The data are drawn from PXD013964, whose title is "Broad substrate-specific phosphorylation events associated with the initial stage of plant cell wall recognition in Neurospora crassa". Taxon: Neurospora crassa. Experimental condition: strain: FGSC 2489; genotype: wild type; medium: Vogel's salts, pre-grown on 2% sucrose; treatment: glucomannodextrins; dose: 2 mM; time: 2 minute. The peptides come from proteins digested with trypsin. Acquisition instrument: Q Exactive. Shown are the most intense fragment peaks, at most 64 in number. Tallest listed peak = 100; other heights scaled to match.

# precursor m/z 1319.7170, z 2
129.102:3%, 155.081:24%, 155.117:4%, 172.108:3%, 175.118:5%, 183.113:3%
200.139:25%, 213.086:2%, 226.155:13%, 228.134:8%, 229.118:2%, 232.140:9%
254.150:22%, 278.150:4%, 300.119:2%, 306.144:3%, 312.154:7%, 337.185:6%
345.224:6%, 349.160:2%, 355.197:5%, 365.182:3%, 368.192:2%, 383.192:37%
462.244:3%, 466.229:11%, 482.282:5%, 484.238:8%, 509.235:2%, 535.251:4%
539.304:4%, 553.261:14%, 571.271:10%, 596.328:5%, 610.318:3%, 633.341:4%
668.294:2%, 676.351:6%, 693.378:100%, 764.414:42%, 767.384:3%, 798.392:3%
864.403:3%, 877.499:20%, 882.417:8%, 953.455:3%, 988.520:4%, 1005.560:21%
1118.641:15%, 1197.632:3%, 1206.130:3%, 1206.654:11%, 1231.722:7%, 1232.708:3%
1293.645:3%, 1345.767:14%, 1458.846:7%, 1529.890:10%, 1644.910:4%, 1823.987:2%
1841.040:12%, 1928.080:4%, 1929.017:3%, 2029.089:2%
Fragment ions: 175.118 = y1 +R; 232.140 = y2 +G; 345.224 = y3 +L; 482.282 = y4 +H; 539.304 = y5 +G; 596.328 = y6 +G; 693.378 = y7 +P; 764.414 = y8 +A; 877.499 = y9 +L; 1005.560 = y10 +Q; 1118.641 = y11 +L; 1231.722 = y12 +L; 1345.767 = y13 +N; 1458.846 = y14 +L; 1529.890 = y15 +A; 1644.910 = y16 +D; 1841.040 = y18 +PV; 1928.080 = y19 +S; 228.134 = b2 +NI; 610.318 = b6; 798.392 = b8 +TS; 676.351 = y7-NH3; 1197.632 = y24-NH3²⁺; 365.182 = b4-NH3; 1929.017 = b19-NH3; 200.139 = a2; 155.081 = int. PG; 229.118 = int. VE; 254.150 = int. PGV; 312.154 = int. PVD; 349.160 = int. PGGH; 383.192 = int. PGVE; 462.244 = int. PGGHL; 484.238 = int. PGVET; 571.271 = int. PGVETS
Sequence: NIPGVETSPVDALNLLQLAPGGHLGR [confident]
PTMs: none
Elemental formula: C116H192N34O36
Mass error: -1.7 ppm
Intensity explained: 78%
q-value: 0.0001
From protein: 60S ribosomal protein L4-A (NCU03757, Q1K7B7)
Species: Neurospora crassa
Neutral mass: 2637.419 Da